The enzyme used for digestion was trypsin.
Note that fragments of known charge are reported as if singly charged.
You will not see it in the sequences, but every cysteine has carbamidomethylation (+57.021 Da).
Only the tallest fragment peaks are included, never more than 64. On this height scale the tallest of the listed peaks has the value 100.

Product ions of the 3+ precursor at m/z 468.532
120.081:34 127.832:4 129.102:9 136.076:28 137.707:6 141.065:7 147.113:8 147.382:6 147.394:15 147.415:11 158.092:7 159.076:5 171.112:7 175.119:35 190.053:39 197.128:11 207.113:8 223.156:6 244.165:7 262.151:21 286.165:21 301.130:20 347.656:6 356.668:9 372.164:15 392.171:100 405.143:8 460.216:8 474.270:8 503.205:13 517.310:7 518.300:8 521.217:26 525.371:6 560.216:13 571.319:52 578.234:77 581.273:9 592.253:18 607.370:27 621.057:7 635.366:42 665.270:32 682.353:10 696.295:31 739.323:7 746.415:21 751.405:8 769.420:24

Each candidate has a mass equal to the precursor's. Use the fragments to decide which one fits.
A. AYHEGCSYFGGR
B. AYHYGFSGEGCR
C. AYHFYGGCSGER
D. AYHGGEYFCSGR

Answer: B

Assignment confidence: secure, 99%
Fragment annotation: y(3) at 392.171 | y(5) at 578.234 | y(1) at 175.119 | Imm-F at 120.081 | y(6) at 665.270 | Imm-Y at 136.076 | y(4) at 521.217 | int YH at 301.130 | b(5) at 592.253 | b(3) at 372.164 | y(5)-H2O at 560.216 | y(4)-H2O at 503.205 | a(2) at 207.113 | b(6) at 739.323 | y(1)-NH3 at 158.092